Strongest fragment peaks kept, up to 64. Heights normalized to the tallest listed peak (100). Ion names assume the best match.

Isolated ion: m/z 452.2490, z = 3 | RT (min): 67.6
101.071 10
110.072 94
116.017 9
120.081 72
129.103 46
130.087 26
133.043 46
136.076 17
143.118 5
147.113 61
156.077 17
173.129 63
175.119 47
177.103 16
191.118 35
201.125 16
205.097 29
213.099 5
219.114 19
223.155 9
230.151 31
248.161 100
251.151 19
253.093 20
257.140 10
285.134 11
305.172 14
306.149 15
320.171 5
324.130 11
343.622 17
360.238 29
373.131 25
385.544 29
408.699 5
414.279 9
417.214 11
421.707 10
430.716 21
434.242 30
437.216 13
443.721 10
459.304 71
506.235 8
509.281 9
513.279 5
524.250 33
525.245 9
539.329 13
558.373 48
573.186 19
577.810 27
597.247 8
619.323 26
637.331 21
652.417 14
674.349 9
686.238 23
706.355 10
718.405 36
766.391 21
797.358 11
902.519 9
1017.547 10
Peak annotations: 175.119 -> y(1) | 360.238 -> y(2) | 459.304 -> y(3) | 230.151 -> y(3) 2+ | 558.373 -> y(4) | 718.405 -> y(5) | 902.519 -> y(7) | 1017.547 -> y(8) | 509.281 -> y(8) 2+ | 577.810 -> y(9) 2+ | 385.544 -> y(9) 3+ | 201.125 -> b(2) | 524.250 -> b(5) | 637.331 -> b(6) | 797.358 -> b(7) | 320.171 -> b(3)-H2O | 506.235 -> b(5)-H2O | 619.323 -> b(6)-H2O | 173.129 -> a(2) | 324.130 -> internal HDA | 437.216 -> internal LHDA | 110.072 -> imm. H | 133.043 -> imm. C(cam)
Best candidate: SLHDALC[Carbamidomethyl]VVK[Carbamidomethyl]R - uncertain; SIHDALC[Carbamidomethyl]VVK[Carbamidomethyl]R - uncertain
The sequence fits with Ile and with Leu.

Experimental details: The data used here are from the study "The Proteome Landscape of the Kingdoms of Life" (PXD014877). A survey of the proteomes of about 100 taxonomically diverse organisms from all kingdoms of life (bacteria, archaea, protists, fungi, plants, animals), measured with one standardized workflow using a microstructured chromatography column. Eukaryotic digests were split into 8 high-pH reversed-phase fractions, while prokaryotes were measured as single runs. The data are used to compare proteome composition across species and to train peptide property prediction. The proteins were cleaved with trypsin. How were the spectra acquired? On Q Exactive, using HCD.